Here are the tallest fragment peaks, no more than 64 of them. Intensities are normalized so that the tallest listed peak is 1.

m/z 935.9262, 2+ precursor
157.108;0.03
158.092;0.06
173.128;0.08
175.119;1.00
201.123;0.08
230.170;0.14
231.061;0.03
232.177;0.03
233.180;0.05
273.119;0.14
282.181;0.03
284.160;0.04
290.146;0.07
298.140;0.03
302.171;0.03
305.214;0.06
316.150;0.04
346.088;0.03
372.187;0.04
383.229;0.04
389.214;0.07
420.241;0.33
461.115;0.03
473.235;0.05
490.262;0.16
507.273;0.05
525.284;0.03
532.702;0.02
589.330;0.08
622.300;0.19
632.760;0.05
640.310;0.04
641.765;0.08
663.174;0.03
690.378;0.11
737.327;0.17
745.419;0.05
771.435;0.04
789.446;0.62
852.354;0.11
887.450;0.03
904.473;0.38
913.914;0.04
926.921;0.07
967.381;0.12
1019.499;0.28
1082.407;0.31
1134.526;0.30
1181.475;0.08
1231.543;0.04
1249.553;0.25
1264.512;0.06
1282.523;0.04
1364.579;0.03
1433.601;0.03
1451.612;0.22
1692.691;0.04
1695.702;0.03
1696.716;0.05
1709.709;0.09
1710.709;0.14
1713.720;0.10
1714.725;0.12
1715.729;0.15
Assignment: [TMTpro]-DSDDDDDVTVTVDR [99%]
Modified residues: a TMTpro tag on the N-terminus | Chemical formula: C68[13C]7H120N18[15N]2O35 | Precursor mass error: -1.2 ppm | Bonds covered: 13 of 13 | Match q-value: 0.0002
Fragment matches: y1-H2O 157.108; y1-NH3 158.092; VT-CO internal 173.128; y1 175.119; VT internal 201.123; DD internal 231.061; y2-NH3 273.119; TVT-H2O internal 284.160; y2 290.146; DVT-H2O internal 298.140; TVT internal 302.171; intact tag 305.214; DVT internal 316.150; DDD internal 346.088; y3-NH3 372.187; y3 389.214; b1 420.241; DDDD internal 461.115; y4-NH3 473.235; y4 490.262; b2 507.273; y5 589.330; b3 622.300; y6 690.378; b4 737.327; y7-H2O 771.435; y7 789.446; b5 852.354; y8-NH3 887.450; y8 904.473; parent-H2O^2 926.921; b6 967.381; y9 1019.499; b7 1082.407; y10 1134.526; b8 1181.475; y11-H2O 1231.543; y11 1249.553; b9-H2O 1264.512; b9 1282.523; y12 1364.579; y13-H2O 1433.601; y13 1451.612

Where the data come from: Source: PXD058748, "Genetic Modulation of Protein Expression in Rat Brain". Organism of origin: Rattus norvegicus. Experimental condition: material: whole brain. Digest: trypsin. Spectra were recorded on Orbitrap Fusion using HCD fragmentation.